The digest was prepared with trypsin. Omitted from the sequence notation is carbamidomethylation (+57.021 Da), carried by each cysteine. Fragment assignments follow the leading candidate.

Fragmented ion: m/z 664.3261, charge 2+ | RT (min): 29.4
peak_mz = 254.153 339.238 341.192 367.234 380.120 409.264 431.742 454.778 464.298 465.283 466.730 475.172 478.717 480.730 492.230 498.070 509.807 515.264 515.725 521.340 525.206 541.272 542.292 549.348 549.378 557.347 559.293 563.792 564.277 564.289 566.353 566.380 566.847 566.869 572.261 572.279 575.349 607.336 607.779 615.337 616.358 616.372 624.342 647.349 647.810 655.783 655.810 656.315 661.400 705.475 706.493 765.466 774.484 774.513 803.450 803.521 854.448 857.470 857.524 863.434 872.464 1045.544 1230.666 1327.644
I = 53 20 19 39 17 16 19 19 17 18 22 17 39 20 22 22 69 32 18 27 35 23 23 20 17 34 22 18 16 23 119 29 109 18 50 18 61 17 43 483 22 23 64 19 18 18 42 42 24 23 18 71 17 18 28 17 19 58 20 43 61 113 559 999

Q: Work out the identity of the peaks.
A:
- 1327.644: parent
- 615.337: parent-H3PO4++
- 1045.544: y9-H3PO4
- 765.466: y7-H3PO4
- 872.464: b8-H3PO4
- 572.261: y9++
- 863.434: y7
- 607.779: y10++
- 656.315: parent-NH3++ isotope
- 655.810: parent-NH3++
- 367.234: b4-H3PO4
- 525.206: y4
- 803.450: b7
- 466.730: y8-H3PO4++
- 339.238: internal PLK
- 515.725: y8++

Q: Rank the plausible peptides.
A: IAIS(ph)PLKS(ph)PNK, very strong, 99%

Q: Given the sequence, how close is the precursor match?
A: The m/z should be 664.3248 in theory, so the error is +2.0 ppm.

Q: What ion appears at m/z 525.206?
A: m/z 525.206, ion y4, the last 4 residues (SPNK), charge 1+.

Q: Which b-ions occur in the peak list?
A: b7.

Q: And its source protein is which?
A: Protein lin-54 homolog (LIN54, Q6MZP7), residues 307 to 317.